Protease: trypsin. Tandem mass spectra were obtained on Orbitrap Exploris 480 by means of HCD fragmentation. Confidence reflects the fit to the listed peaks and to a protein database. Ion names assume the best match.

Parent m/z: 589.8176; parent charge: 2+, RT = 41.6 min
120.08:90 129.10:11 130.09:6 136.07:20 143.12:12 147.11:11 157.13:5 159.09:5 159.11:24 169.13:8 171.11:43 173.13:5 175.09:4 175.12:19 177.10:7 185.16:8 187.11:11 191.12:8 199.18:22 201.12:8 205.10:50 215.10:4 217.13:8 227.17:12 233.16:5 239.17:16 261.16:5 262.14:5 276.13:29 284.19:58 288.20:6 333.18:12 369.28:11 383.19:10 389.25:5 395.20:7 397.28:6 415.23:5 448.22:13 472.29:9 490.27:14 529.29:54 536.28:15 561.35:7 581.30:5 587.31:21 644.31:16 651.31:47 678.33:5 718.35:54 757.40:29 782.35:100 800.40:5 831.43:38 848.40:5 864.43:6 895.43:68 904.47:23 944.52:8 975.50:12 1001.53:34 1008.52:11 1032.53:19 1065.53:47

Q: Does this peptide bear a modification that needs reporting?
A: Yes. Present: oxidation on M7.

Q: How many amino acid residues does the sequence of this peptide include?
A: 10 residues in total.

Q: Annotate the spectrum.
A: [(175.12, "y1 +R"), (288.20, "y2 +L"), (389.25, "y3 +T"), (536.28, "y4 +M(ox)"), (651.31, "y5 +D"), (782.35, "y6 +M"), (895.43, "y7 +L"), (448.22, "y7 2+"), (1008.52, "y8 +L"), (1065.53, "y9 +G"), (171.11, "b2 +IG"), (284.19, "b3 +L"), (397.28, "b4 +L"), (472.29, "y4-CH4SO"), (587.31, "y5-CH4SO"), (718.35, "y6-CH4SO"), (831.43, "y7-CH4SO"), (944.52, "y8-CH4SO"), (1001.53, "y9-CH4SO"), (143.12, "a2"), (369.28, "a4"), (581.30, "p-NH3 2+"), (415.23, "int(GLLM)")]

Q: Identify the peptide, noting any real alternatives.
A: IGLLMDM(ox)TLR (confident)

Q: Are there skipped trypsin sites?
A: No missed sites.

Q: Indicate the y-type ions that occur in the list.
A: y1, y2, y3, y4, y5, y6, y7, y8 and y9.